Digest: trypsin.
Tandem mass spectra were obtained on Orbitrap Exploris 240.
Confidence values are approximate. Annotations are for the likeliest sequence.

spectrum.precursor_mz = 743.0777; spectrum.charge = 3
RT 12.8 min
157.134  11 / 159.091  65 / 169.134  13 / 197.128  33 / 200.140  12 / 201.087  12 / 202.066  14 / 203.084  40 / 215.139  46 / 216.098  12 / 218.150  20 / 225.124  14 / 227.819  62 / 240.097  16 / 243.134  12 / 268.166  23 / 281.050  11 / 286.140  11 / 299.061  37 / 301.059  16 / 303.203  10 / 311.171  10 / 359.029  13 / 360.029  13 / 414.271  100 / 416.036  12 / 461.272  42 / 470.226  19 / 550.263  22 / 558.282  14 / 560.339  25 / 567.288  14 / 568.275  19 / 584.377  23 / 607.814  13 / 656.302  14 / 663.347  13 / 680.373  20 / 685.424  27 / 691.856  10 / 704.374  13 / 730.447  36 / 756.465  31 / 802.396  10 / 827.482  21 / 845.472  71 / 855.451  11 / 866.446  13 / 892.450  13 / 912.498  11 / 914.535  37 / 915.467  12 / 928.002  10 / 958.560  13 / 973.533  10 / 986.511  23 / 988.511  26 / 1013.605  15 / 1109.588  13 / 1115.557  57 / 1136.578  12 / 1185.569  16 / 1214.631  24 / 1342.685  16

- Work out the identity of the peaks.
  - 414.271: y4
- 1115.557: b10
- 914.535: y10
- 756.465: y8
- 685.424: y7
- 1214.631: b11
- 268.166: int(GIP)
- 986.511: b9
- 584.377: y6
- 218.150: y2
- 1013.605: y11
- 558.282: b10²⁺
- 607.814: b11²⁺
- 915.467: b8
- 200.140: y2-H2O
- 802.396: b7
- 691.856: b13-H2O²⁺

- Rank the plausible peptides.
    TKVTENEIAEVVSAATGIPVAK	99%

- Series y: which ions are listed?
  y2, y4, y6, y7, y8, y10 and y11.

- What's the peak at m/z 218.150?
  At m/z 218.150: y2, corresponding to the last 2 residues (AK), charge 1+.